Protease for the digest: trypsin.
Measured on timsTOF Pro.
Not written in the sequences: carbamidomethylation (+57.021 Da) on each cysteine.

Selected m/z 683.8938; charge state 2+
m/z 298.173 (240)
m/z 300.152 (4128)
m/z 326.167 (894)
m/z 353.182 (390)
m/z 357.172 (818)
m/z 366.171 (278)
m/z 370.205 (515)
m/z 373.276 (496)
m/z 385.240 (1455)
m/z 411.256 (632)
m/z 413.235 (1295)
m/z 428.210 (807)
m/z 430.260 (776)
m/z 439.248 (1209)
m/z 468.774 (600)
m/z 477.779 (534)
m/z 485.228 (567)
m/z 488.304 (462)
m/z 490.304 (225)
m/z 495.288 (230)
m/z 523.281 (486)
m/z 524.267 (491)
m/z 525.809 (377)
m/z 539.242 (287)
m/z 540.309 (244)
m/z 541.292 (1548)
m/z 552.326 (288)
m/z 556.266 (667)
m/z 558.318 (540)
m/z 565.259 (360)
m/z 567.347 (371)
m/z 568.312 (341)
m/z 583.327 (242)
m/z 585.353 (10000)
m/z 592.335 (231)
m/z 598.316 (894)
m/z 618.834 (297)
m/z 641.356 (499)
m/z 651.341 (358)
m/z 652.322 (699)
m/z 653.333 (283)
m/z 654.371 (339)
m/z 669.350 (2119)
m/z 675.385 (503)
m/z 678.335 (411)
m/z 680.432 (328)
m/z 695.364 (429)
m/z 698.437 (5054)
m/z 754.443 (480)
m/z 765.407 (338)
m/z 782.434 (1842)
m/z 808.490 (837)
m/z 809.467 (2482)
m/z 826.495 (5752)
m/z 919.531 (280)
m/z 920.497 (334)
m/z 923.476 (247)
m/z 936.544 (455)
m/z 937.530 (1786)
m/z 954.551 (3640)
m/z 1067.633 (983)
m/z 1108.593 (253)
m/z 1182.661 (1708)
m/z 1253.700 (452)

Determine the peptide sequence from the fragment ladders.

For precursor m/z 683.8938 and charge 2+: neutral mass 1365.773 Da.

Reading from the C-terminal end, the y series starts at water plus a proton (19.018):
y(n) 373.276: +354.258 = an unread stretch
y(n) 488.304: +115.028 = D
y(n) 585.353: +97.049 = P
y(n) 698.437: +113.084 = L/I
y(n) 826.495: +128.058 = Q
y(n) 954.551: +128.056 = Q
y(n) 1067.633: +113.082 = L/I
y(n) 1182.661: +115.028 = D
y(n) 1253.700: +71.039 = A
From the last y ion up to MH+: 113.08 = L/I

b series, N-terminal residue first, counted from a proton (1.007):
b(n) 300.152: +299.145 = a gap that may be L/I + W (this step gives no order)
b(n) 413.235: +113.083 = L/I
b(n) 541.292: +128.057 = Q
b(n) 669.350: +128.058 = Q
b(n) 782.434: +113.084 = L/I

Combined: LADLQQLPD(354.258 Da). These steps give only the mass of each gap. Each L may be isoleucine.

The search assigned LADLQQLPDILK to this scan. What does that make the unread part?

Gap 354.258 -> ILK (354.263)
The peptide's calculated mass is 1365.787 Da.

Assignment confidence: 0.99
Annotated peaks: b3 (300.152), int(LPD) (326.167), int(DLQ) (357.172), int(LQQ) (370.205), y3 (373.276), a4 (385.240), b4 (413.235), int(ADLQ) (428.210), int(LPDI) (439.248), y8-H2O 2+ (468.774), y8 2+ (477.779), int(DLQQ) (485.228), y4 (488.304), b5-H2O (523.281), b5-NH3 (524.267), y9-NH3 2+ (525.809), b5 (541.292), y5-H2O (567.347), y5 (585.353), y11-NH3 2+ (618.834), a6 (641.356), b6-H2O (651.341), b6-NH3 (652.322), b6 (669.350), p-NH3 2+ (675.385), y6-H2O (680.432), y6 (698.437), a7 (754.443), b7-NH3 (765.407), b7 (782.434), y7-H2O (808.490), y7-NH3 (809.467), y7 (826.495), y8-H2O (936.544), y8-NH3 (937.530), y8 (954.551), y9 (1067.633), y10 (1182.661), y11 (1253.700)